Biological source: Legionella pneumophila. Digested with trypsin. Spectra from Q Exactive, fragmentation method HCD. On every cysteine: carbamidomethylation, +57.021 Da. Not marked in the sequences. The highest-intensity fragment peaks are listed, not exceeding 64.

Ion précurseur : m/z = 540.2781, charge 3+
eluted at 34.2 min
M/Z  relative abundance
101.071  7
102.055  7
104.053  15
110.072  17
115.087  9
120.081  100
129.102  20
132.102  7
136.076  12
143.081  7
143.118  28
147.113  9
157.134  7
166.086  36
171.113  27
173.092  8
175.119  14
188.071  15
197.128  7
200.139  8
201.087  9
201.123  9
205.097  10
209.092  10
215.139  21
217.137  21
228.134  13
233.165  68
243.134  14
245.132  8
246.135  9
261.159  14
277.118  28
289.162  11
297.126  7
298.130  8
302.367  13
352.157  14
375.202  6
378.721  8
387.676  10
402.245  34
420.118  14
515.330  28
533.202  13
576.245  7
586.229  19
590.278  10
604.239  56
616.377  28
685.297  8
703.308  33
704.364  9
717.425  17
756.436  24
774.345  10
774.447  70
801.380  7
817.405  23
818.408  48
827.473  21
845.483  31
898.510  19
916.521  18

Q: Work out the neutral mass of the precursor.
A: Neutral mass: 1617.812 Da; formula: (m/z − 1.00728) × 3.

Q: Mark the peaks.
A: y1 175.119, y2 289.162, y7-H2O++ 378.721, y3 402.245, b4 420.118, y4 515.330, b5 533.202, a6 576.245, b6-H2O 586.229, b6 604.239, y5 616.377, b7-H2O 685.297, b7 703.308, y6 717.425, y7-H2O 756.436, b8 774.345, y7 774.447, y8-H2O 827.473, y8 845.483, y9-H2O 898.510, y9 916.521

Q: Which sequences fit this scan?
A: CGSDLAVAAGTTLLNR (prob. 99%)

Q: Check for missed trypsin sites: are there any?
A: No missed cleavages.

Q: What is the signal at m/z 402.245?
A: m/z: 402.245 | Ion: y3 | Description: the last 3 residues (LNR), charge 1+